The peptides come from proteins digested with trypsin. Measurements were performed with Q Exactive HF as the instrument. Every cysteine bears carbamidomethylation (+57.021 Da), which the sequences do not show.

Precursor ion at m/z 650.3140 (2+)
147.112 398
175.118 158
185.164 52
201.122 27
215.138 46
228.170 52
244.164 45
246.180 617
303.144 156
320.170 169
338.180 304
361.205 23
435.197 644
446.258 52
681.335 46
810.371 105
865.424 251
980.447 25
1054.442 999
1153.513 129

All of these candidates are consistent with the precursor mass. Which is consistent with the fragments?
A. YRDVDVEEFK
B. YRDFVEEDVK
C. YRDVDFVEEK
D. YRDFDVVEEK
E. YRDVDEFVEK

Option B: YRDFVEEDVK. Totals of matched b and y ions: 6 for A, 11 for B, 6 for C, 6 for D and 6 for E.

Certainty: very strong, 99%
Fragment annotation: 147.112 [y(1)], 228.170 [y(2)-H2O], 246.180 [y(2)], 303.144 [b(2)-NH3], 320.170 [b(2)], 361.205 [y(3)], 435.197 [b(3)], 681.335 [b(5)], 810.371 [b(6)], 865.424 [y(7)], 980.447 [y(8)], 1054.442 [b(8)], 1153.513 [b(9)]